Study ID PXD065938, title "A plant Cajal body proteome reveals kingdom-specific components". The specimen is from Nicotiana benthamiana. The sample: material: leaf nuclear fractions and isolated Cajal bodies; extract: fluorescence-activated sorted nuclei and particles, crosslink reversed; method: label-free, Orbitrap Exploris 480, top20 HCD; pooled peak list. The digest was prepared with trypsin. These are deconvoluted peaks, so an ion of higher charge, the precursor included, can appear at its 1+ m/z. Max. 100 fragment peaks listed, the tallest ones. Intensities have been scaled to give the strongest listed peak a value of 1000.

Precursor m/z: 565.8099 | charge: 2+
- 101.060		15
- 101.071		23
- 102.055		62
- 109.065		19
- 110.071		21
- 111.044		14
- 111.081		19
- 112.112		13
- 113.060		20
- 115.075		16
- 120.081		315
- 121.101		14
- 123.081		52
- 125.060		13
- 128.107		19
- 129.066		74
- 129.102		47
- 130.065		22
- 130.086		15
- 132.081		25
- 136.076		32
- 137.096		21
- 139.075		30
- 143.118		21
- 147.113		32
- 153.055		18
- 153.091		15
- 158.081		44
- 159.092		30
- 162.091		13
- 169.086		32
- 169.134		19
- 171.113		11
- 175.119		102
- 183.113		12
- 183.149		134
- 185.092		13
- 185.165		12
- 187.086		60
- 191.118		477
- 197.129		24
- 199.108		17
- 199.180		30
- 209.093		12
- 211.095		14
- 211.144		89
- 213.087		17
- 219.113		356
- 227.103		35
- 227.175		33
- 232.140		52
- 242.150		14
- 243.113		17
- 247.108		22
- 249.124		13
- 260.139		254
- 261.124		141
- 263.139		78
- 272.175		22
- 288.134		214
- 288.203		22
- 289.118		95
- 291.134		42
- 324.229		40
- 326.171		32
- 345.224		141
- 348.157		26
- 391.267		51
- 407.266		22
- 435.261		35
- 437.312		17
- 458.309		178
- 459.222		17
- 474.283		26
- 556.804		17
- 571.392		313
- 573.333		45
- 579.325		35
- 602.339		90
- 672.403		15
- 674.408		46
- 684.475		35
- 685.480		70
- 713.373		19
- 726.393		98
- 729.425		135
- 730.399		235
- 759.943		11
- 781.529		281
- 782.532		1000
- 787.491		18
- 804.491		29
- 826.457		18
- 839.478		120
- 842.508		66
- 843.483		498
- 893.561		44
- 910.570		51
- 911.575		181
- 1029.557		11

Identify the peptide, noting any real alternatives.
TWLQQWLR
Est. probability: 99%
Competing matches: none close

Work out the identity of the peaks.
101.071 [imm. Q], 159.092 [imm. W], 175.119 [y1], 260.139 [a2], 288.134 [b2], 288.203 [y2], 474.283 [y3], 556.804 [parent-H2O++], 602.339 [y4], 713.373 [y5-NH3], 730.399 [y5], 826.457 [y6-NH3], 843.483 [y6], 1029.557 [y7]

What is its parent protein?
Ubiquitin carboxyl-terminal hydrolase 26 (LOC104240170, A0A1U7XMH0, Nicotiana sylvestris), residues 659 to 666; number of other genes with the same peptide: 1.

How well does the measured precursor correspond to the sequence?
Calc. m/z 565.8089, error +1.8 ppm.